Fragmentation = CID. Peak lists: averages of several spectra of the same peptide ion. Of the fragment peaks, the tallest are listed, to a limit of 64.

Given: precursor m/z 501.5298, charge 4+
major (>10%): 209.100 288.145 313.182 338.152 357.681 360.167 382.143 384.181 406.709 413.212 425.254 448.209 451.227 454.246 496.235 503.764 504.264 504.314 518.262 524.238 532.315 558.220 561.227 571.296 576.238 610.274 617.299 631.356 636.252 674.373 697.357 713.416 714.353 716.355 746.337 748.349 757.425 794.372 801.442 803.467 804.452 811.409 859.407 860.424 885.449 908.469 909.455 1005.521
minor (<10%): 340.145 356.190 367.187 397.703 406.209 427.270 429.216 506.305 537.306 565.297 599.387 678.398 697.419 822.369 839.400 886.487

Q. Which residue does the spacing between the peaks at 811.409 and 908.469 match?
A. The distance between the peaks is 97.060, which fits the residue mass of proline (P), 97.053.

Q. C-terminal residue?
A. That is arginine (R).

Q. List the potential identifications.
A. HAPIIPQQLPPPPYAHAR (99%)

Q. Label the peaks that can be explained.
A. y4 = 454.246 | y5 = 617.299 | y6 = 714.353 | y6^2 = 357.681 | y7 = 811.409 | y7^2 = 406.209 | y8 = 908.469 | y9 = 1005.521 | b2 = 209.100 | b5 = 532.315 | b7 = 757.425 | y7-NH3 = 794.372 | b3-H2O = 288.145